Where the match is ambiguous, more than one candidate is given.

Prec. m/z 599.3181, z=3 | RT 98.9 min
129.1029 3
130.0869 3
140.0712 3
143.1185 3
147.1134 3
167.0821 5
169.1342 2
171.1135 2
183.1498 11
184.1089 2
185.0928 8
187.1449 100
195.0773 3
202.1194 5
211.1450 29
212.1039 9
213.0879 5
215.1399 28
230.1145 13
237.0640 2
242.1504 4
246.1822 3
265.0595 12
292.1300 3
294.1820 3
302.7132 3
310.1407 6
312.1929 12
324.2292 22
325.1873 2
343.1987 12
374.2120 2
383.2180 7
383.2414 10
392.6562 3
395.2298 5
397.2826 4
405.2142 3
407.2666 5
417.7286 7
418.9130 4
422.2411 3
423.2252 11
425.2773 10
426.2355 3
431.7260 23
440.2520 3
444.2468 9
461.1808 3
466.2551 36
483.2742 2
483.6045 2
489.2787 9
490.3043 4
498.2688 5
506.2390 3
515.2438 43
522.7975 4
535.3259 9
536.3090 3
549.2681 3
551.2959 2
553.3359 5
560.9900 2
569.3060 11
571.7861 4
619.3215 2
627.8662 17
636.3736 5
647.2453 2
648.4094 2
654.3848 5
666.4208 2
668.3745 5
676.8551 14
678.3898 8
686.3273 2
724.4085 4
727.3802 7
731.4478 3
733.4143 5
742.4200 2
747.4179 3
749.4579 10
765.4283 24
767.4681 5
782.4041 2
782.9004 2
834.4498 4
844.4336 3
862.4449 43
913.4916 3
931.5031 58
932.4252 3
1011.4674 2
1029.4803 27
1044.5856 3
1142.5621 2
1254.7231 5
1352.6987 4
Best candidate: TLQTPLLPS[Phospho]PVADHVK (99%)
Modifications: phosphorylation on S9
Theoretical neutral mass: 1794.9281 Da
Precursor error: +2.4 ppm
Share of listed intensity explained: 76%
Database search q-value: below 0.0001
Protein: Band 4.1-like protein 4B (EPB41L4B, Q9H329)
Location: 594-609
Measured neutral mass: 1794.932 Da
Order taken from the database: T1-L2, P5-L6
Matched peaks: 147.1134 y1 | 246.1822 y2 | 383.2414 y3 | 498.2688 y4 | 569.3060 y5 | 668.3745 y6 | 765.4283 y7 | 383.2180 y7++ | 932.4252 y8 | 1029.4803 y9 | 515.2438 y9++ | 1142.5621 y10 | 571.7861 y10++ | 1352.6987 y12 | 676.8551 y12++ | 727.3802 y13++ | 215.1399 b2 | 343.1987 b3 | 444.2468 b4 | 654.3848 b6 | 767.4681 b7 | 129.1029 y1-H2O | 130.0869 y1-NH3 | 551.2959 y5-H2O | 747.4179 y7-H2O | 374.2120 y7-H2O++ | 834.4498 y8-H3PO4 | 417.7286 y8-H3PO4++ | 931.5031 y9-H3PO4 | 1011.4674 y9-H2O | 466.2551 y9-H3PO4++ | 506.2390 y9-H2O++ | 1044.5856 y10-H3PO4 | 522.7975 y10-H3PO4++ | 619.3215 y11-H2O++ | 1254.7231 y12-H3PO4 | 627.8662 y12-H3PO4++ | 678.3898 y13-H3PO4++ | 742.4200 y14-H3PO4++ | 782.4041 y14-H2O++ | 782.9004 y14-NH3++ | 325.1873 b3-H2O | 426.2355 b4-H2O | 636.3736 b6-H2O | 749.4579 b7-H2O | 187.1449 a2 | 143.1185 int(VA-CO) | 171.1135 int(VA) | 183.1498 int(PL-CO) | 202.1194 int(QT-CO) | 211.1450 int(PL) | 212.1039 int(QT-H2O) | 230.1145 int(QT) | 237.0640 int(PS[Phospho]-CO) | 242.1504 int(LQ) | 265.0595 int(PS[Phospho]) | 294.1820 int(TPL-H2O) | 312.1929 int(TPL) | 324.2292 int(PLL) | 425.2773 int(TPLL) | 440.2520 int(LQTP) | 461.1808 int(PS[Phospho]PV) | 647.2453 int(PS[Phospho]PVAD)

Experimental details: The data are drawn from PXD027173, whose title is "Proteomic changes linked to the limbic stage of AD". The biological source of the sample is Homo sapiens. Conditions of this sample: material: brain tissue, perirhinal cortex; clinical group: Alzheimer's disease (Braak stage III-IV); extract: Fe(III)-IMAC phosphopeptide enrichment. Digestion was done with trypsin. Spectra were acquired by HCD fragmentation; the instrument was Q Exactive HF.